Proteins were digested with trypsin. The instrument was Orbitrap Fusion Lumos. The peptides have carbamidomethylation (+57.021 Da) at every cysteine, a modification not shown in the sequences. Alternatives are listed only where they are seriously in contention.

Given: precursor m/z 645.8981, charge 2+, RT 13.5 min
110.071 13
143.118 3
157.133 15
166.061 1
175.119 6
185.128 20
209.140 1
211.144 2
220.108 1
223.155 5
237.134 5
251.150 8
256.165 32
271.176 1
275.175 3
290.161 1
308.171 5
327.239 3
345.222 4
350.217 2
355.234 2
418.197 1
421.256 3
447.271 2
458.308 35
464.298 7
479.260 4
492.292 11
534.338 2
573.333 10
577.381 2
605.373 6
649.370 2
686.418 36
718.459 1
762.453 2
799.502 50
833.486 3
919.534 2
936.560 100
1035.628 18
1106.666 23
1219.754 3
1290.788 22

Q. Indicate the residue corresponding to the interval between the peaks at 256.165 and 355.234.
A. A difference of 99.069 is observed; it matches valine (V), residue mass 99.068.

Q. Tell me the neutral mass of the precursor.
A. 1289.782 Da, from (m/z − 1.00728) × 2.

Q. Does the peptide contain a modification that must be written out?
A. Modifications to report: none.

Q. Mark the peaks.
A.
y1	175.119
y3	345.222
y4	458.308
y5	573.333
y6	686.418
y7	799.502
y8	936.560
y9	1035.628
y10	1106.666
y11	1219.754
b2	185.128
b3	256.165
b4	355.234
b5	492.292
b6	605.373
b7	718.459
b8	833.486
y2-NH3	271.176
y8-NH3	919.534
a2	157.133
a4	327.239
a5	464.298
a6	577.381
precursor	1290.788
int VH-CO	209.140
int HL-CO	223.155
int VH	237.134
int HL	251.150
int AVH	308.171
int VHL	350.217
int LAVH	421.256
int HLLD	479.260
Imm-H	110.071

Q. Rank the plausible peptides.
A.
1. ALAVHLLDLGLR	99%

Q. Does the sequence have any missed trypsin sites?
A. Count: 0.

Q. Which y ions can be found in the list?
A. y1, y3, y4, y5, y6, y7, y8, y9, y10 and y11.

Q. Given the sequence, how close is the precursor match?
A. The calculated m/z is 645.8983, so the error is -0.2 ppm.

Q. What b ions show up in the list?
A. b2, b3, b4, b5, b6, b7 and b8.